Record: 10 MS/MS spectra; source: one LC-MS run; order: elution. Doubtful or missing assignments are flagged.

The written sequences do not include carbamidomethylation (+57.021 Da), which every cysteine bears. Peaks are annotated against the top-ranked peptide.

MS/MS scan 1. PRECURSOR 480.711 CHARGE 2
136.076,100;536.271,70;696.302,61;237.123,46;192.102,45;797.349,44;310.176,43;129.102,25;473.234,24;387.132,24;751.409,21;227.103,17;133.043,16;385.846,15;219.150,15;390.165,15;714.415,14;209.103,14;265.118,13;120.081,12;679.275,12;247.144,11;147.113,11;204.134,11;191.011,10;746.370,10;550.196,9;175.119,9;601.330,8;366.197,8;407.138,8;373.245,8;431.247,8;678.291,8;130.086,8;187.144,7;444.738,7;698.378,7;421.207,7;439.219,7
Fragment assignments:
m/z 129.102: y1-18
m/z 130.086: y1-17
m/z 133.043: imm C(cam)
m/z 136.076: imm Y
m/z 147.113: y1
m/z 227.103: int. PE
m/z 237.123: a2
m/z 265.118: b2
m/z 310.176: y2
m/z 387.132: int. CPE
m/z 390.165: int. PEY
m/z 407.138: b3-18
m/z 421.207: y3-18
m/z 439.219: y3
m/z 536.271: y4
m/z 550.196: int. CPEY
m/z 678.291: y5-18
m/z 679.275: y5-17
m/z 696.302: y5
m/z 797.349: y6
Assignment: YTCPEYK (confidence 0.99)
Modified residues: only the fixed ones | Molecular formula: C43H61N9O14S | Explained intensity: 67%

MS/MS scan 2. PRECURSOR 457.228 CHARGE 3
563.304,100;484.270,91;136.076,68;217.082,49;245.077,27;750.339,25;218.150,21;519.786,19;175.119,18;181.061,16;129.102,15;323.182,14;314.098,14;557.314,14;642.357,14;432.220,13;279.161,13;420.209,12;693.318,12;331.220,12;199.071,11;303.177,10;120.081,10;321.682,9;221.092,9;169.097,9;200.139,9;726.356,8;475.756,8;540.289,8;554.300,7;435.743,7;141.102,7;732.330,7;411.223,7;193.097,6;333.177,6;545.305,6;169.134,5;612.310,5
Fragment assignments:
m/z 141.102: int. AP-28
m/z 169.097: int. AP
m/z 175.119: y1
m/z 217.082: a2
m/z 245.077: b2
m/z 279.161: y4^2
m/z 314.098: b3-18
m/z 331.220: y2
m/z 411.223: int. PALE
m/z 435.743: y7^2
m/z 475.756: y8-17^2
m/z 484.270: y8^2
m/z 519.786: y9^2
m/z 540.289: y4-17
m/z 554.300: y10-18^2
m/z 557.314: y4
m/z 563.304: y10^2
Assignment: DESAPALEPERR (confidence 0.99)
Modified residues: none | Molecular formula: C56H92N18O22 | Explained intensity: 57%

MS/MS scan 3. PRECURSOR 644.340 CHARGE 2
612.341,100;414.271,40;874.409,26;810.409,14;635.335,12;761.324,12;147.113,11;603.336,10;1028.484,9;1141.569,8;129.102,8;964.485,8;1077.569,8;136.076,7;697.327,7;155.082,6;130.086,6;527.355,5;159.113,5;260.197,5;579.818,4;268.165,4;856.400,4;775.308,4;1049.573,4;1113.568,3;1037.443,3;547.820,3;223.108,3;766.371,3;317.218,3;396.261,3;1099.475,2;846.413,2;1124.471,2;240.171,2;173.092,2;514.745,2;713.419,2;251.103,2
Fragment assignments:
m/z 129.102: y1-18
m/z 130.086: y1-17
m/z 147.113: y1
m/z 155.082: int. PG
m/z 173.092: a2
m/z 260.197: y2
m/z 268.165: int. IPG
m/z 317.218: y3
m/z 396.261: y4-18
m/z 414.271: y4
m/z 514.745: b10^2
m/z 527.355: y5
m/z 547.820: y11-64^2
m/z 579.818: y11^2
m/z 612.341: parent-64^2
m/z 635.335: parent-18^2
m/z 697.327: b7-64
m/z 713.419: y7
m/z 761.324: b7
m/z 810.409: b8-64
m/z 846.413: a8
m/z 856.400: b8-18
m/z 874.409: b8
m/z 964.485: b10-64
m/z 1028.484: b10
m/z 1077.569: b11-64
m/z 1113.568: a11
m/z 1141.569: b11
Assignment: EAAM[Oxidation]RGEIPGLK (confidence 0.99)
Modified residues: oxidation on M4 | Molecular formula: C54H94N16O18S | Explained intensity: 87%

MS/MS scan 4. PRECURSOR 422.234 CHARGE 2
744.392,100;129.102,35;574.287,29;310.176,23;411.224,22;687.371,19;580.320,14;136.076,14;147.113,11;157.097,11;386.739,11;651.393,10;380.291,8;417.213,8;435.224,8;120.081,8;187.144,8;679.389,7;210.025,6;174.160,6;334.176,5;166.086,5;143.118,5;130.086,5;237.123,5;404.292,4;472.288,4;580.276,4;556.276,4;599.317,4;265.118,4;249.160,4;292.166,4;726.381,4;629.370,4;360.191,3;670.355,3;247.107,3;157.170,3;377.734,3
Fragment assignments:
m/z 129.102: a2
m/z 130.086: y1-17
m/z 136.076: imm Y
m/z 147.113: y1
m/z 157.097: b2
m/z 237.123: int. YT-28
m/z 247.107: int. YT-18
m/z 265.118: int. YT
m/z 292.166: y2-18
m/z 310.176: y2
m/z 334.176: int. GLY
m/z 411.224: y3
m/z 435.224: int. GLYT
m/z 556.276: y4-18
m/z 574.287: y4
m/z 687.371: y5
m/z 726.381: y6-18
m/z 744.392: y6
Assignment: VGLYTYK (confidence 0.99)
Modified residues: none | Molecular formula: C41H62N8O11 | Explained intensity: 70%

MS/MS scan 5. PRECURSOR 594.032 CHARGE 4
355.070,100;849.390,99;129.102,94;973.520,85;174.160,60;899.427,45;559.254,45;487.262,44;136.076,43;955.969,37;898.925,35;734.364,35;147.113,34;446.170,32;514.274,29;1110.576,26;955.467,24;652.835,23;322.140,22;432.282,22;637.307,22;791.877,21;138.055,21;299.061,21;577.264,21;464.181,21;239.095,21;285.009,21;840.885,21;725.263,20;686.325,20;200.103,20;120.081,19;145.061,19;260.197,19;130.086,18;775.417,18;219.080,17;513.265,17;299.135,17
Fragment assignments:
m/z 129.102: y1-18
m/z 130.086: y1-17
m/z 136.076: imm Y
m/z 145.061: b2
m/z 147.113: y1
m/z 219.080: int. AM[Oxidation]
m/z 260.197: y2
m/z 299.135: b4-18
m/z 432.282: y4
m/z 446.170: b5-18
m/z 464.181: b5
m/z 487.262: y9^2
m/z 513.265: b6-64
m/z 559.254: b6-18
m/z 577.264: b6
m/z 652.835: y12^2
m/z 686.325: y18^3
m/z 734.364: y13^2
m/z 775.417: y7
m/z 791.877: y14^2
m/z 840.885: y15-17^2
m/z 849.390: y15^2
m/z 898.925: y16^2
m/z 899.427: y16^2 isotope
m/z 955.467: y17^2
m/z 955.969: y17^2 isotope
m/z 973.520: y9
m/z 1110.576: y10
Assignment: SGTAM[Oxidation]LVDDYGHHPTEVDATIK (confidence 0.99)
Modified residues: oxidation on M5 | Molecular formula: C101H157N27O37S | Explained intensity: 72%

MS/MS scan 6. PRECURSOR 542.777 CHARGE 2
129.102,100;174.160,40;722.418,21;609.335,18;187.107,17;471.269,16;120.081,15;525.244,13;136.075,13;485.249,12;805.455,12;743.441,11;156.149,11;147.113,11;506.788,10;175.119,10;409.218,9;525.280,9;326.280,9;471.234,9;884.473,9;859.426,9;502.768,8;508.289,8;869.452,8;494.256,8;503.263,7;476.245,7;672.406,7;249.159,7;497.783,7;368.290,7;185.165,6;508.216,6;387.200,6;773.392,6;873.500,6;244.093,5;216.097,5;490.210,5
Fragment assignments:
m/z 120.081: imm F
m/z 175.119: y1
m/z 216.097: b2
m/z 409.218: y3
m/z 508.289: y4
m/z 609.335: y5
m/z 722.418: y6
m/z 805.455: y7-64
m/z 869.452: y7
Assignment: NTM[Oxidation]LTVFSR (confidence 0.99)
Modified residues: oxidation on M3 | Molecular formula: C46H77N13O15S | Explained intensity: 21%

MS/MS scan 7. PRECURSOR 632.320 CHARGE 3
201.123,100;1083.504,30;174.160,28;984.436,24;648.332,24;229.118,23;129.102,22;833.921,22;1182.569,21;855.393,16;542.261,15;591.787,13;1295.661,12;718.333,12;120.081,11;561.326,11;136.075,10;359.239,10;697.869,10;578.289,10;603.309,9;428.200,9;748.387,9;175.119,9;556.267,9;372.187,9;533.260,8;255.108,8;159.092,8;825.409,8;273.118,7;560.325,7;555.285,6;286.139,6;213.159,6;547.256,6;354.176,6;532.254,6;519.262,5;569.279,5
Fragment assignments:
m/z 175.119: y1
m/z 201.123: a2
m/z 213.159: int. VI
m/z 229.118: b2
m/z 255.108: int. GNT-18
m/z 273.118: int. GNT
m/z 286.139: b3
m/z 359.239: y3
m/z 372.187: int. GNTV
m/z 428.200: y7^2
m/z 542.261: y9^2
m/z 591.787: y10^2
m/z 603.309: y5
m/z 648.332: y11^2
m/z 697.869: y12^2
m/z 718.333: y6
m/z 748.387: y13^2
m/z 825.409: y15-17^2
m/z 833.921: y15^2
m/z 855.393: y7
m/z 984.436: y8
m/z 1083.504: y9
m/z 1182.569: y10
m/z 1295.661: y11
Assignment: DLGNTVIVVEHDEDAIR (confidence 0.99)
Modified residues: none | Molecular formula: C80H131N23O30 | Explained intensity: 72%

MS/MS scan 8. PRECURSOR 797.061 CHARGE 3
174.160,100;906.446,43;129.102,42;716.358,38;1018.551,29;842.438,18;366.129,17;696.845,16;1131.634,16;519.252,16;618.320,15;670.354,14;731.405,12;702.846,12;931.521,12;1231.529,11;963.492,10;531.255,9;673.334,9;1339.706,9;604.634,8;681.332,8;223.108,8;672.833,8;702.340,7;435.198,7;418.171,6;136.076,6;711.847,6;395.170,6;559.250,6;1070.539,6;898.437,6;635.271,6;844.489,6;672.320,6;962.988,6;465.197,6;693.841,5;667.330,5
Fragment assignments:
m/z 136.076: imm Y
m/z 223.108: a2
m/z 366.129: b3
m/z 465.197: b4
m/z 906.446: y17^2
m/z 962.988: y18^2
m/z 963.492: y18^2 isotope
Assignment: SYDVLPPLLSADDEGSAVNDRR (confidence 0.60)

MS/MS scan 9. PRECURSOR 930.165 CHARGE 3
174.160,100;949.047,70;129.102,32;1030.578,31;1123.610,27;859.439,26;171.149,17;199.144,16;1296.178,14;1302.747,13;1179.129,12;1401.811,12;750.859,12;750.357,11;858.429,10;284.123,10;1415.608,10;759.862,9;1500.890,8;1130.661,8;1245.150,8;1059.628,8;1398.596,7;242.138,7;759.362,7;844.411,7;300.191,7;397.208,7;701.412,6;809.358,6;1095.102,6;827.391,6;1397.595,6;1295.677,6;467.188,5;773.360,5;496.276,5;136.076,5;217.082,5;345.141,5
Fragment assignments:
m/z 129.102: y1-18
m/z 136.076: imm Y
m/z 171.149: a2
m/z 199.144: b2
m/z 217.082: int. TD
m/z 284.123: int. PAD
m/z 300.191: b3
m/z 345.141: int. TDQ
m/z 397.208: b4-18
m/z 496.276: int. PADLV
m/z 701.412: y14^2
m/z 949.047: y19^2
m/z 1030.578: y20^2
m/z 1059.628: y10
m/z 1095.102: y21^2
m/z 1123.610: y22^2
m/z 1130.661: y11
m/z 1179.129: y23-17^2
m/z 1245.150: y24^2
m/z 1295.677: y25^2
m/z 1296.178: y25^2 isotope
m/z 1302.747: y13
m/z 1401.811: y14
m/z 1500.890: y15
Assignment: VVTDQGEYPADLVVTAAGIRPATGFLK (confidence 0.90)
Modified residues: none | Molecular formula: C126H202N32O39 | Explained intensity: 59%

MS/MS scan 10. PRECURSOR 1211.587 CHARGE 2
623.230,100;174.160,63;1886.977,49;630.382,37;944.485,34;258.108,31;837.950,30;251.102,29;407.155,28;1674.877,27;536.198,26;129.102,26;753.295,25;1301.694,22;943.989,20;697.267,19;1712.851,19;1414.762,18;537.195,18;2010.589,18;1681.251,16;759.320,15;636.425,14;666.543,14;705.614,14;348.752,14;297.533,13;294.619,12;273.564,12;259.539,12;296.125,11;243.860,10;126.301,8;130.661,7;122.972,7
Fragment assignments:
m/z 129.102: y1-18
m/z 251.102: a2
m/z 407.155: b3
m/z 536.198: b4
m/z 630.382: y6
m/z 837.950: y15^2
m/z 943.989: y17^2
m/z 944.485: y17^2 isotope
m/z 1301.694: y12
m/z 1886.977: y17
Assignment: DYQEPDPYLDETVNIALDLAK (confidence 0.90)
Modified residues: none | Molecular formula: C108H164N24O39 | Explained intensity: 37%

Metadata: Digestion enzyme: trypsin. For these measurements the instrument was Q Exactive HF.